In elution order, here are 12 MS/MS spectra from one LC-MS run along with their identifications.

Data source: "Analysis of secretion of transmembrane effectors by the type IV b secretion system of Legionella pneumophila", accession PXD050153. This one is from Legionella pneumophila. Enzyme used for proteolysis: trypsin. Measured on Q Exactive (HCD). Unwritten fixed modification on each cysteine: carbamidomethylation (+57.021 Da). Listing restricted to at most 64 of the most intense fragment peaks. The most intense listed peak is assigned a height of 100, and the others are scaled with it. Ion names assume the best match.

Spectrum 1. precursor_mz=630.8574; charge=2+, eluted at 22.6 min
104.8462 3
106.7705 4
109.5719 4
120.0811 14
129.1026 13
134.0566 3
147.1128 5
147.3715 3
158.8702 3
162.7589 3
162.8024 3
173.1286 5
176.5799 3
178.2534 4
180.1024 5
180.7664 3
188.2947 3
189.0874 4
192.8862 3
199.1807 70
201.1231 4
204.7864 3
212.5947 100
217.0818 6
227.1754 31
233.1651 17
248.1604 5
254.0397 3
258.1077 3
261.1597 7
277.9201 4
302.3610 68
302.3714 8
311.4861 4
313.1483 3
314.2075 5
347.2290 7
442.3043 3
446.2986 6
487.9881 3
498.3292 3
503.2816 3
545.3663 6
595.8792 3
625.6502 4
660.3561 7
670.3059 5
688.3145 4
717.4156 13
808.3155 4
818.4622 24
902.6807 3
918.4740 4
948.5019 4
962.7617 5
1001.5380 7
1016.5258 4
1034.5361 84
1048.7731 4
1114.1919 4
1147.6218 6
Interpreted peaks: {"y1 +K": 147.1128, "y2 +T": 248.1604, "y3 +V": 347.2290, "y4 +V": 446.2986, "y5 +V": 545.3663, "y7 +GD": 717.4156, "y8 +T": 818.4622, "y10 +SE": 1034.5361, "y11 +L": 1147.6218, "b2 +IL": 227.1754, "b3 +S": 314.2075, "y1-H2O": 129.1026, "y10-H2O": 1016.5258, "a2": 199.1807, "LS-CO internal": 173.1286, "SE-CO internal": 189.0874, "LS internal": 201.1231, "SE internal": 217.0818}
First choice: ILSETGDVVVTK
Confidence: confident
Molecular formula: C55H97N13O20; Intensity explained: 46%; Measured neutral mass: 1259.700 Da

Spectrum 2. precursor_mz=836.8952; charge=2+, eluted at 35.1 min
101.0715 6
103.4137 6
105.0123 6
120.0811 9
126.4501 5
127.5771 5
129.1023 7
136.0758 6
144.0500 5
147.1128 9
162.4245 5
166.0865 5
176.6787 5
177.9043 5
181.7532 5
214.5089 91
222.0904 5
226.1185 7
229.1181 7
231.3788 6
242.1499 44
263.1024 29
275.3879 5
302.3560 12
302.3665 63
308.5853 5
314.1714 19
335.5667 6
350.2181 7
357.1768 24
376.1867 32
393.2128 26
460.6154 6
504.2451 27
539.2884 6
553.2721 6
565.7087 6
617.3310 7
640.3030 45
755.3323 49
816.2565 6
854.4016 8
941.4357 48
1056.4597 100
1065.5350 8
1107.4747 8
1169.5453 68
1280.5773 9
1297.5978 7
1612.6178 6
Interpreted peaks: {"y4": 553.2721, "y5 +S": 640.3030, "y6 +D": 755.3323, "y7 +V": 854.4016, "y8 +S": 941.4357, "y9 +D": 1056.4597, "y10 +I": 1169.5453, "y11 +Q": 1297.5978, "b2 +FD": 263.1024, "b3 +L": 376.1867, "b4 +Q": 504.2451, "b5 +I": 617.3310, "y11-NH3": 1280.5773, "DL internal": 229.1181, "LQ internal": 242.1499, "DLQ internal": 357.1768, "imm Q": 101.0715, "imm F": 120.0811, "imm Y": 136.0758}
First choice: FDLQIDSVDSSQYR
Confidence: confident
Molecular formula: C72H109N19O27; Intensity explained: 59%; Measured neutral mass: 1671.776 Da

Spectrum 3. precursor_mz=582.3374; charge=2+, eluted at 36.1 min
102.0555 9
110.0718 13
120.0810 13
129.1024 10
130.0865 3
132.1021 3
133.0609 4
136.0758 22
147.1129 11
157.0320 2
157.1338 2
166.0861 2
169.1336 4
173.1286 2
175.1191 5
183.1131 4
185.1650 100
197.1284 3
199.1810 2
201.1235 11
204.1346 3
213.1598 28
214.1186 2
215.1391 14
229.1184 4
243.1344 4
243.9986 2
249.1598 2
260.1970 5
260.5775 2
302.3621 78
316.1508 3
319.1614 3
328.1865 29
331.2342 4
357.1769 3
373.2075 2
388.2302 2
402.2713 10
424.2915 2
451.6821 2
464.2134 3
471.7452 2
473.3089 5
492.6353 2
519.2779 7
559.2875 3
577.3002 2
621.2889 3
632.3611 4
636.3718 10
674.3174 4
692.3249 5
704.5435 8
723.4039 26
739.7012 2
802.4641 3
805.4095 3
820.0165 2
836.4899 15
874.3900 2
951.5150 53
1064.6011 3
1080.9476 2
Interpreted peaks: {"y1 +K": 147.1129, "y2 +L": 260.1970, "y3 +A": 331.2342, "y4 +A": 402.2713, "y5 +A": 473.3089, "y6 +Y": 636.3718, "y7 +S": 723.4039, "y8 +L": 836.4899, "y9 +D": 951.5150, "y10 +I": 1064.6011, "b2 +VI": 213.1598, "b3 +D": 328.1865, "y1-H2O": 129.1024, "y1-NH3": 130.0865, "a2": 185.1650, "LS-CO internal": 173.1286, "LS-H2O internal": 183.1131, "LS internal": 201.1235, "AAA internal": 214.1186, "ID internal": 229.1184, "DLS internal": 316.1508, "imm Y": 136.0758}
First choice: VIDLSYAAALK
Confidence: confident
Molecular formula: C54H90N12O16; Intensity explained: 60%; Measured neutral mass: 1162.660 Da

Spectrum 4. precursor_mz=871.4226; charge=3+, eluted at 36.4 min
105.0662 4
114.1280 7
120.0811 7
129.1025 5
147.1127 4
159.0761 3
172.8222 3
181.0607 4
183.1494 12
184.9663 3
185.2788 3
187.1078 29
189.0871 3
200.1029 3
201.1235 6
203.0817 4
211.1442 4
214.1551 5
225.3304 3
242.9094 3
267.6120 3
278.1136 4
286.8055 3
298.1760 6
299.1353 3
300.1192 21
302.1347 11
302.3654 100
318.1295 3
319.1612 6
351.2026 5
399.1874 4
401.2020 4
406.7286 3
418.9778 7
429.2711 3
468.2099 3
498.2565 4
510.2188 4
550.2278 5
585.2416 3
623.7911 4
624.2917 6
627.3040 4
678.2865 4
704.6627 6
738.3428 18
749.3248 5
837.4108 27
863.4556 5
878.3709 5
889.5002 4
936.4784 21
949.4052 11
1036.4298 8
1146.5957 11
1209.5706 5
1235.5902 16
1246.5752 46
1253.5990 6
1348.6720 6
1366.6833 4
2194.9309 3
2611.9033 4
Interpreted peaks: {"y1 +K": 147.1127, "y4 +NCE": 550.2278, "y5 +Q": 678.2865, "y6 +A": 749.3248, "y7 +E": 878.3709, "y8 +A": 949.4052, "y9 +S": 1036.4298, "y11 +PL": 1246.5752, "y11(2+)": 623.7911, "b7": 738.3428, "b8 +V": 837.4108, "b9 +V": 936.4784, "b12 +TDT": 1253.5990, "b12(2+)": 627.3040, "b13 +I": 1366.6833, "y1-H2O": 129.1025, "b12-H2O": 1235.5902, "b13-H2O": 1348.6720, "PLS internal": 298.1760, "TDT-H2O internal": 300.1192, "TDT internal": 318.1295, "LSAE internal": 401.2020, "PLSAE internal": 498.2565, "y11(2+) iso1": 624.2917}
First choice: HSGLDEVVVTDTIPLSAEAQNCEK
Confidence: confident
Molecular formula: C109H178N30O42S; Intensity explained: 44%; Protein's organism: Legionella pneumophila; Measured neutral mass: 2611.246 Da

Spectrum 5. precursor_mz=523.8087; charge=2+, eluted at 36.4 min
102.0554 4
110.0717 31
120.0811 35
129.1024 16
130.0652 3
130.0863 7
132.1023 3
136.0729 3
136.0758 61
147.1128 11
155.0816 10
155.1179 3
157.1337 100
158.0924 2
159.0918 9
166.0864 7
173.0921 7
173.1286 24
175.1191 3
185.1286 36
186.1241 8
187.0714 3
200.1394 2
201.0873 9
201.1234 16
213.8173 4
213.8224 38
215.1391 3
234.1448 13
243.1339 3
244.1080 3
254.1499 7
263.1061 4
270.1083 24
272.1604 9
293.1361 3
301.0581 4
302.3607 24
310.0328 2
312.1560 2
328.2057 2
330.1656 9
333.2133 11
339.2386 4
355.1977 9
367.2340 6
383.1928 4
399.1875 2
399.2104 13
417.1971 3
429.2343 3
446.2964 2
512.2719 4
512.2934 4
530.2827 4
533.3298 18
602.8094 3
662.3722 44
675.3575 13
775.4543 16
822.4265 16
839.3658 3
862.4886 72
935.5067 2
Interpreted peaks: {"y1 +K": 147.1128, "y2 +S": 234.1448, "y3 +V": 333.2133, "y4 +L": 446.2964, "y5 +S": 533.3298, "y6 +E": 662.3722, "y7 +I": 775.4543, "y8 +S": 862.4886, "b2 +AL": 185.1286, "b3 +S": 272.1604, "y1-H2O": 129.1024, "y1-NH3": 130.0863, "b3-H2O": 254.1499, "b4-H2O": 367.2340, "a2": 157.1337, "LS-CO internal": 173.1286, "LS internal": 201.1234, "IE-CO internal": 215.1391, "IE internal": 243.1339, "SIE-H2O internal": 312.1560, "SIE internal": 330.1656, "SIES internal": 417.1971, "ESLV internal": 429.2343, "imm E": 102.0554}
First choice: ALSIESLVSK
Confidence: confident
Molecular formula: C46H83N11O16; Intensity explained: 53%; Measured neutral mass: 1045.603 Da
Likely interfering peptide: EAYPGDIFYLHSR (3+), giving y1 175.1191, b2 201.0873, y3 399.2104, y4 512.2934, y5 675.3575, y6 822.4265, y7 935.5067

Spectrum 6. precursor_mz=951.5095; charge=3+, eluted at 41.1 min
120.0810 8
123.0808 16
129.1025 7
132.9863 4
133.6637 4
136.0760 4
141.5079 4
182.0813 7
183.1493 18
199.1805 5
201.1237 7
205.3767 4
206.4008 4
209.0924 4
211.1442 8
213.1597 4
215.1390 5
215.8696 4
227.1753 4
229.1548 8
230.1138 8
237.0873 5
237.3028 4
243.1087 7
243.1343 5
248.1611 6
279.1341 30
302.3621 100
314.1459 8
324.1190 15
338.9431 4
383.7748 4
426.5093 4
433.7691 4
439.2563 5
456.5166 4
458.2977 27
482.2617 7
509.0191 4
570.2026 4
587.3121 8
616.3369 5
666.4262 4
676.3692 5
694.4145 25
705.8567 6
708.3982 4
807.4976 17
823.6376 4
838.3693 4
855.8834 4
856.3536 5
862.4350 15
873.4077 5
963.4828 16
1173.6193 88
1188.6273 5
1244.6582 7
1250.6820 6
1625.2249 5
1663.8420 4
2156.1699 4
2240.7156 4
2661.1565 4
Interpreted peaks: {"y2 +TK": 248.1611, "y4 +PI": 458.2977, "y6 +SM": 676.3692, "y8 +GE": 862.4350, "y9 +T": 963.4828, "y11 +PI": 1173.6193, "y11(2+)": 587.3121, "y12 +A": 1244.6582, "b2 +IP": 211.1442, "b4 +LD": 439.2563, "b7 +GVV": 694.4145, "b8 +I": 807.4976, "y1-H2O": 129.1025, "a2": 183.1493, "NQA internal": 314.1459, "PLDGV internal": 482.2617}
First choice: IPLDGVVISGQSTVNQAPITGESMPITK
Confidence: fairly confident
Molecular formula: C124H210N32O42S; Intensity explained: 42%; Measured neutral mass: 2851.507 Da

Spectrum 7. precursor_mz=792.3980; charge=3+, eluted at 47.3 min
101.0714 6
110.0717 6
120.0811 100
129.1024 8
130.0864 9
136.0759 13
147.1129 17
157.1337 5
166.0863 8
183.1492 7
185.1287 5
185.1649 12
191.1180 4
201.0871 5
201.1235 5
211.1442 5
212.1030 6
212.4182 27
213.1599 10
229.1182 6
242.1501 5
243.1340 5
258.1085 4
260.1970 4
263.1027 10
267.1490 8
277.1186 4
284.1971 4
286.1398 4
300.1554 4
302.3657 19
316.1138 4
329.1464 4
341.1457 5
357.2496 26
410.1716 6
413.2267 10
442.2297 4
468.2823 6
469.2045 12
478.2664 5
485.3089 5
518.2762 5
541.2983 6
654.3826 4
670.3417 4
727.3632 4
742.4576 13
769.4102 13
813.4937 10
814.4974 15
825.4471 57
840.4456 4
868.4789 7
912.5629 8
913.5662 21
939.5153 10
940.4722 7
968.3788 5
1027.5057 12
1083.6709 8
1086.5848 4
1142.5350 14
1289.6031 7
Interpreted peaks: {"y1 +K": 147.1129, "y2 +I": 260.1970, "y3 +P": 357.2496, "y4 +Q": 485.3089, "y7 +PNE": 825.4471, "y7(2+)": 413.2267, "y8 +D": 940.4722, "y9 +S": 1027.5057, "y10 +D": 1142.5350, "y11 +F": 1289.6031, "b2 +VL": 213.1599, "b3 +A": 284.1971, "b5 +EQ": 541.2983, "b6 +I": 654.3826, "b7 +D": 769.4102, "b8 +V": 868.4789, "b9 +A": 939.5153, "b10 +F": 1086.5848, "y1-H2O": 129.1024, "y1-NH3": 130.0864, "y4-NH3": 468.2823, "a2": 185.1649, "LA-CO internal": 157.1337, "PI-CO internal": 183.1492, "LA internal": 185.1287, "AE internal": 201.0871, "ID-CO internal": 201.1235, "PI internal": 211.1442, "PN internal": 212.1030, "ID internal": 229.1182, "QI internal": 242.1501, "EQ internal": 258.1085, "FD internal": 263.1027, "DVA internal": 286.1398, "AEQ internal": 329.1464, "PNE internal": 341.1457, "FFD internal": 410.1716, "LAEQ internal": 442.2297, "PNEQ internal": 469.2045, "imm Q": 101.0714, "imm F": 120.0811}
First choice: VLAEQIDVAFFDSDPNEQPIK
Confidence: confident
Molecular formula: C107H163N25O36; Intensity explained: 69%; Protein's organism: Legionella pneumophila; Measured neutral mass: 2374.172 Da

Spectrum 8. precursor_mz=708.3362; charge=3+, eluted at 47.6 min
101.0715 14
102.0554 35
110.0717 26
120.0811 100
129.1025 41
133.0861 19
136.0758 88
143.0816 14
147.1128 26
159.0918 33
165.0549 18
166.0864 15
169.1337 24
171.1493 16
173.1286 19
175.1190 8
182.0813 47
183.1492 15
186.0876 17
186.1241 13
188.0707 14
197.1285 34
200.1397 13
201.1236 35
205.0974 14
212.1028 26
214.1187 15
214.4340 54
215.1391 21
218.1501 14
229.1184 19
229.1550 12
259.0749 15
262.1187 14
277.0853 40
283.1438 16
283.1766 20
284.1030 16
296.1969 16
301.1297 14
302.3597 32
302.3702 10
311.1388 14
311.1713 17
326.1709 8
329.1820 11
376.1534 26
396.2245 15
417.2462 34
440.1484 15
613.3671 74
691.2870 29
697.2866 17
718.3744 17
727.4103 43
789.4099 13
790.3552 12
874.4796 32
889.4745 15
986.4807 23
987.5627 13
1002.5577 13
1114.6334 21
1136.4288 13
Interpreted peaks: {"y1 +K": 147.1128, "y2 +A": 218.1501, "y4 +AQ": 417.2462, "y6 +PV": 613.3671, "y7 +N": 727.4103, "y8 +F": 874.4796, "y9 +L": 987.5627, "b2 +M[+15.9949]E": 277.0853, "b3 +V": 376.1534, "b6 +SSF": 697.2866, "b9 +YEM[+15.9949]": 1136.4288, "y1-H2O": 129.1025, "y2-H2O": 200.1397, "y2-NH3": 201.1236, "y3-NH3": 329.1820, "b2-H2O": 259.0749, "NPV internal": 311.1713, "PVAQ internal": 396.2245, "YEM[+15.9949] internal": 440.1484, "imm Q": 101.0715, "imm E": 102.0554, "imm F": 120.0811, "imm Y": 136.0758}
First choice: M[+15.9949]EVSSFYEM[+15.9949]LFNPVAQAK
Confidence: confident
Molecular formula: C95H143N21O30S2; Intensity explained: 48%; Measured neutral mass: 2121.987 Da

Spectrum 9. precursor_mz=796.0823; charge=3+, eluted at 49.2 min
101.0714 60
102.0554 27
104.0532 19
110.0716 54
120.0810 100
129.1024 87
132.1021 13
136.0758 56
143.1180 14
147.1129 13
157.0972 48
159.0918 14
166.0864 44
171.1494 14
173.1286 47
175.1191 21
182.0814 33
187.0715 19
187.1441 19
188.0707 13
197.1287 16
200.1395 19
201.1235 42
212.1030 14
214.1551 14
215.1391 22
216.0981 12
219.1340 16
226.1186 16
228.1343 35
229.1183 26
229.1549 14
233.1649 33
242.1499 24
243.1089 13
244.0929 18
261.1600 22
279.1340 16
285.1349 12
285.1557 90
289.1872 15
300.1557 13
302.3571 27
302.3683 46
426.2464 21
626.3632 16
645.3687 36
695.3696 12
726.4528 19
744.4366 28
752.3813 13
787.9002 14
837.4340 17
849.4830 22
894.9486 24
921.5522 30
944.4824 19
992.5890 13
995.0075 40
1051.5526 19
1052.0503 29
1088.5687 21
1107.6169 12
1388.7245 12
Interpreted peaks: {"y1 +K": 147.1129, "y3 +AA": 289.1872, "y4 +H": 426.2464, "y6 +SI": 626.3632, "y9 +PVV": 921.5522, "y10 +A": 992.5890, "y11 +D": 1107.6169, "y14 +GSH": 1388.7245, "y15(2+) +D": 752.3813, "y16(2+) +A": 787.9002, "y17(2+) +V": 837.4340, "y18(2+) +D": 894.9486, "y19(2+) +V": 944.4824, "y20(2+) +T": 995.0075, "y21(2+) +L": 1051.5526, "b2 +GV": 157.0972, "b3 +Q": 285.1557, "y2-H2O": 200.1395, "y2-NH3": 201.1235, "b7-H2O": 695.3696, "a2": 129.1024, "ADG internal": 244.0929, "imm Q": 101.0714, "imm H": 110.0716, "y21(2+) iso1": 1052.0503}
First choice: GVQLTVDVADGSHDAPVVSIHAAK
Confidence: confident
Molecular formula: C103H168N30O35; Intensity explained: 43%; Protein's organism: Legionella pneumophila; Measured neutral mass: 2385.225 Da

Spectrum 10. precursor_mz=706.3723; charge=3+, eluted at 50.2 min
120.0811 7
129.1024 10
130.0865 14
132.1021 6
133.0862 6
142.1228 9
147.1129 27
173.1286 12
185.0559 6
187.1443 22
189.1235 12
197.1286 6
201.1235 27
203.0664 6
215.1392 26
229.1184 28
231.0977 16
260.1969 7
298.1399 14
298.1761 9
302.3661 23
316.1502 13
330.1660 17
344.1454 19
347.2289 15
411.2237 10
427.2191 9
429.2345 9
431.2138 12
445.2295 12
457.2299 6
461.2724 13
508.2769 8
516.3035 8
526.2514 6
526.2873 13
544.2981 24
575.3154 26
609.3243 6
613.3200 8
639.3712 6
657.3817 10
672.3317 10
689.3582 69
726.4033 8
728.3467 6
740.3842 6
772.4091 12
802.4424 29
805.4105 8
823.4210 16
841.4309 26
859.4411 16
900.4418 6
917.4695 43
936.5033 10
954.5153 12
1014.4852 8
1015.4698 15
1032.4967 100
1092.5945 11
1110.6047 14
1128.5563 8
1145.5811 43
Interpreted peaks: {"y1 +K": 147.1129, "y2 +I": 260.1969, "y3 +S": 347.2289, "y4 +N": 461.2724, "y5 +N": 575.3154, "y6 +N": 689.3582, "y7 +L": 802.4424, "y8 +D": 917.4695, "y9 +D": 1032.4967, "y10 +I": 1145.5811, "b2 +LT": 215.1392, "b4 +TE": 445.2295, "b5 +V": 544.2981, "b6 +L": 657.3817, "b7 +D": 772.4091, "b8 +S": 859.4411, "y1-H2O": 129.1024, "y1-NH3": 130.0865, "y6-NH3": 672.3317, "y8-NH3": 900.4418, "y9-H2O": 1014.4852, "y9-NH3": 1015.4698, "y10-NH3": 1128.5563, "b2-H2O": 197.1286, "b3-H2O": 298.1761, "b4-H2O": 427.2191, "b5-H2O": 526.2873, "b6-H2O": 639.3712, "b8-H2O": 841.4309, "b9-H2O": 954.5153, "a2": 187.1443, "a5": 516.3035, "SI-CO internal": 173.1286, "DS-H2O internal": 185.0559, "SI internal": 201.1235, "DS internal": 203.0664, "EV internal": 229.1184, "TE internal": 231.0977, "LDS-H2O internal": 298.1399, "LDS internal": 316.1502, "TEV internal": 330.1660, "IDD internal": 344.1454, "LDSI internal": 429.2345, "TTEV internal": 431.2138, "EVLD internal": 457.2299}
First choice: LTTEVLDSIIDDLNNNSIK
Confidence: confident
Molecular formula: C90H153N23O35; Intensity explained: 82%; Measured neutral mass: 2116.095 Da

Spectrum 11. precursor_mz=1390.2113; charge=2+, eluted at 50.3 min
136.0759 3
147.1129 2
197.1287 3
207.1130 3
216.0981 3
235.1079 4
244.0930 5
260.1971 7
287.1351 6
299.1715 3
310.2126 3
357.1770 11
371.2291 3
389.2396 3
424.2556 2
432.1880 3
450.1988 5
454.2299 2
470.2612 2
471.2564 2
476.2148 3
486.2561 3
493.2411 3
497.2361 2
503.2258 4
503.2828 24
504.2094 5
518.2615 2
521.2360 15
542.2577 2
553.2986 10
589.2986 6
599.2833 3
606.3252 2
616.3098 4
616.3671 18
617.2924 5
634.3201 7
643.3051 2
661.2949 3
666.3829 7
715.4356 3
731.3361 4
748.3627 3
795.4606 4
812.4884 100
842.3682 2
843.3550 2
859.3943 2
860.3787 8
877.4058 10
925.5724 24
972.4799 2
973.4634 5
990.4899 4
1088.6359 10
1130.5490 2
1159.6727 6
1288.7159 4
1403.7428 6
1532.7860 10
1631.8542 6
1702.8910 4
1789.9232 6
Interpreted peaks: {"y1 +K": 147.1129, "y2 +L": 260.1971, "y3 +E": 389.2396, "y4 +N": 503.2828, "y5 +I": 616.3671, "y6 +V": 715.4356, "y7 +P": 812.4884, "y8 +L": 925.5724, "y9 +Y": 1088.6359, "y10 +A": 1159.6727, "y11 +E": 1288.7159, "y12 +D": 1403.7428, "y13 +E": 1532.7860, "y14 +V": 1631.8542, "y15 +A": 1702.8910, "y16 +S": 1789.9232, "b2 +AY": 235.1079, "b4 +TN": 450.1988, "b5 +A": 521.2360, "b6 +L": 634.3201, "b7 +N": 748.3627, "b8 +E": 877.4058, "b9 +L": 990.4899, "y3-H2O": 371.2291, "y4-NH3": 486.2561, "y7-NH3": 795.4606, "b4-H2O": 432.1880, "b5-H2O": 503.2258, "b5-NH3": 504.2094, "b6-H2O": 616.3098, "b6-NH3": 617.2924, "b7-NH3": 731.3361, "b8-H2O": 859.3943, "b8-NH3": 860.3787, "b9-H2O": 972.4799, "b9-NH3": 973.4634, "b11-H2O": 1130.5490, "a2": 207.1130, "a5": 493.2411, "a6": 606.3252, "PV internal": 197.1287, "TN internal": 216.0981, "NE internal": 244.0930, "TNA internal": 287.1351, "NAL internal": 299.1715, "LPV internal": 310.2126, "LNE internal": 357.1770, "PVIN internal": 424.2556, "LNEL internal": 470.2612, "PVINE internal": 553.2986, "PVINEL internal": 666.3829, "imm Y": 136.0759}
First choice: AYTNALNELSAVEDEAYLPVINELK
Confidence: confident
Molecular formula: C124H195N29O43; Intensity explained: 92%; Measured neutral mass: 2778.408 Da

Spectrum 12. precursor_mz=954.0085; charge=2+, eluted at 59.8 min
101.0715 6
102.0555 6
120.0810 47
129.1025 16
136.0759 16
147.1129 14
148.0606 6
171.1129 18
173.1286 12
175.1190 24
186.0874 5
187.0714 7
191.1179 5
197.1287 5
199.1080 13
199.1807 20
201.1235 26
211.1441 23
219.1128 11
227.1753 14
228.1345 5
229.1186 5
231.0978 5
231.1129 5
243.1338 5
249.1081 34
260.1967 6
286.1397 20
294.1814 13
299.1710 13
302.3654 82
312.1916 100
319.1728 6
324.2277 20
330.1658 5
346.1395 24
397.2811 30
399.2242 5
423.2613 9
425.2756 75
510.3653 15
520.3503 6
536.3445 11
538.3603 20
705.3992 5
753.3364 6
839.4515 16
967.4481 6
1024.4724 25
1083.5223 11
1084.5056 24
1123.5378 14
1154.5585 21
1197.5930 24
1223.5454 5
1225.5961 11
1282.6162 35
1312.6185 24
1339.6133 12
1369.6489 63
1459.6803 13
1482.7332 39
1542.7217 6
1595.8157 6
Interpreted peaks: {"y1 +K": 147.1129, "y2 +I": 260.1967, "y3 +Y": 423.2613, "y4 +L": 536.3445, "y7 +SSE": 839.4515, "y9 +ED": 1083.5223, "y10 +A": 1154.5585, "y11 +A": 1225.5961, "y12 +G": 1282.6162, "y13 +S": 1369.6489, "y14 +I": 1482.7332, "y15 +I": 1595.8157, "b2 +TP": 199.1080, "b3 +L": 312.1916, "b4 +I": 425.2756, "b5 +I": 538.3603, "y1-H2O": 129.1025, "b3-H2O": 294.1814, "b5-H2O": 520.3503, "a2": 171.1129, "a4": 397.2811, "a5": 510.3653, "IS-CO internal": 173.1286, "LI-CO internal": 199.1807, "IS internal": 201.1235, "PL internal": 211.1441, "LI internal": 227.1753, "EL internal": 243.1338, "PLI internal": 324.2277, "SEL internal": 330.1658, "imm E": 102.0555, "imm Y": 136.0759}
First choice: TPLIISGAAEDSSELYIK
Confidence: confident
Molecular formula: C85H139N19O30; Intensity explained: 59%; Protein's organism: Legionella pneumophila; Measured neutral mass: 1906.002 Da